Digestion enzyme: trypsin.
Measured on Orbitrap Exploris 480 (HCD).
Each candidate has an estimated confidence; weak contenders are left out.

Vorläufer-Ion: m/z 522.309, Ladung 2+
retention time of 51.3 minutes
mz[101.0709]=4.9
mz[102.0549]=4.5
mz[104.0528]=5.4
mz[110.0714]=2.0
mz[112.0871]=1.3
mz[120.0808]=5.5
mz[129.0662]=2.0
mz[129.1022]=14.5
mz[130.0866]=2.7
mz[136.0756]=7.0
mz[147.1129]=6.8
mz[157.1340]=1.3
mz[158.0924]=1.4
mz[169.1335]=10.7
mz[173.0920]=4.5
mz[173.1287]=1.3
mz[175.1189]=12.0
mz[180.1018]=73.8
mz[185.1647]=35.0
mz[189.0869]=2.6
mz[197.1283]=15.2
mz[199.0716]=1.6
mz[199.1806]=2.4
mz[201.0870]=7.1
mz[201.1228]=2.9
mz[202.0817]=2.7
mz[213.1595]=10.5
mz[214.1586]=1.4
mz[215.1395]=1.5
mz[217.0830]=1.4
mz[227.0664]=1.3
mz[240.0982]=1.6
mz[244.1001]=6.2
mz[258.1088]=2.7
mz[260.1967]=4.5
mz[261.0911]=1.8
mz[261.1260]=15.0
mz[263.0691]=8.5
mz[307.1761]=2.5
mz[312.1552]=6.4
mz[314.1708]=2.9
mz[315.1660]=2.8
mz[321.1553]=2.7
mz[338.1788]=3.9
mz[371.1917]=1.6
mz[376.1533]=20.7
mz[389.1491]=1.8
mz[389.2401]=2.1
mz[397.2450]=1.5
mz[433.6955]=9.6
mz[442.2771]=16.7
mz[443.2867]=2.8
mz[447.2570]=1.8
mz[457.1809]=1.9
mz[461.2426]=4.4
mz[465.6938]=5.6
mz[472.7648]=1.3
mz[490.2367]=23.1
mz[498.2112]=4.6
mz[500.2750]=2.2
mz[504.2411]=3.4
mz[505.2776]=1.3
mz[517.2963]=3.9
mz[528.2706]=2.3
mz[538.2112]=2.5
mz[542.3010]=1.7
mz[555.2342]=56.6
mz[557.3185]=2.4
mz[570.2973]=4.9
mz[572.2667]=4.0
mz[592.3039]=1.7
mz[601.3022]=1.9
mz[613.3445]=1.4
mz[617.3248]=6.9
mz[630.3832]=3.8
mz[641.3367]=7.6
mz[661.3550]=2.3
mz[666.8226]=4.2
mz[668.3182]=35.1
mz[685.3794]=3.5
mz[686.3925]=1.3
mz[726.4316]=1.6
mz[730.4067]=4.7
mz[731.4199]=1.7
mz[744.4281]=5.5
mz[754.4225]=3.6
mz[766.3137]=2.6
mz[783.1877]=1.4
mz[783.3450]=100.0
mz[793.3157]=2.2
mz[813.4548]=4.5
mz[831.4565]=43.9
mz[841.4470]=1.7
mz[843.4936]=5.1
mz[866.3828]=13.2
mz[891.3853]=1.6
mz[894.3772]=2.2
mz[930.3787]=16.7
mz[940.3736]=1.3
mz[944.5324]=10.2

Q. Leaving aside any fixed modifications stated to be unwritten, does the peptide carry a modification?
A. Negative.

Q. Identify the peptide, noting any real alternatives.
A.
#1 VLSNIQEIK	near certain

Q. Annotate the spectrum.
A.
- 101.0709: Q immonium
- 102.0549: E immonium
- 129.1022: y1-H2O+
- 130.0866: y1-NH3+
- 147.1129: y1+
- 185.1647: a2+
- 213.1595: b2+
- 260.1967: y2+
- 307.1761: y5-NH3++
- 389.2401: y3+
- 500.2750: y4-NH3+
- 517.2963: y4+
- 613.3445: y5-NH3+
- 630.3832: y5+
- 744.4281: y6+
- 813.4548: y7-H2O+
- 831.4565: y7+
- 944.5324: y8+
Looks chimeric with: LM[Oxidation]DIGC[Carbamidomethyl]YR [z=2] - y1+ 175.1189, b2+ 261.1260, b3+ 376.1533, y3+ 498.2112, y4+ 555.2342, y5+ 668.3182, y6+ 783.3450, y7+ 930.3787